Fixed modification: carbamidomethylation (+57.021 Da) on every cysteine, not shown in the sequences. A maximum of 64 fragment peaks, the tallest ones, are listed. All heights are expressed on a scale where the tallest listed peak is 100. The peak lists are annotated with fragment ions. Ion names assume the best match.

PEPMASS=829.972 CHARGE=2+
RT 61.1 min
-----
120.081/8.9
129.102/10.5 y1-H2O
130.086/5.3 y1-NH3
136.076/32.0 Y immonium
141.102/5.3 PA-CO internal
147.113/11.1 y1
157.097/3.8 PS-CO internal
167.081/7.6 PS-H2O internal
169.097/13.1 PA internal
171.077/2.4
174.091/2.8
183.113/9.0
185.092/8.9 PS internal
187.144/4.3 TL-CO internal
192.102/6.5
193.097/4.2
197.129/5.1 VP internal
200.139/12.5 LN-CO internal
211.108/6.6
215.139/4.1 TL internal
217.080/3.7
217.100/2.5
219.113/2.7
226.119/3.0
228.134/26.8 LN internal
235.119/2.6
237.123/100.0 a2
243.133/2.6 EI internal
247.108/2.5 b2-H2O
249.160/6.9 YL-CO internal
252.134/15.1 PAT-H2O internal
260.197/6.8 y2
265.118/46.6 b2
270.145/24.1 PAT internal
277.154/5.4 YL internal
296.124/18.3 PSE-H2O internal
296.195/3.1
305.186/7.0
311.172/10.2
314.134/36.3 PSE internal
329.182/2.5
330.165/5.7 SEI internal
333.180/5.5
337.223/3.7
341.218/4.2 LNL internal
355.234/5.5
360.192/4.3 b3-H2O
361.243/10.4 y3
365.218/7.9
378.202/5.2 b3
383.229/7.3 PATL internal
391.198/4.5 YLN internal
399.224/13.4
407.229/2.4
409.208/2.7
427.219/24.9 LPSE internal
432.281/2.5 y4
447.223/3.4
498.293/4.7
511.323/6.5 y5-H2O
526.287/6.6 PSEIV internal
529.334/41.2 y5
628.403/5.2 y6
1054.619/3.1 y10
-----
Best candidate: TYLNLPSEIVPATLK
Estimated probability: 99%
Mods: none | Chemical formula: C77H127N17O23 | Matched intensity: 81% | Backbone bonds with an ion: 9 of 14 | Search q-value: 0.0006 | Residues whose order the peaks leave open: T1-Y2, N4-L5, P6-I9

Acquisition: For digestion, trypsin was used. Peptides were fragmented with HCD.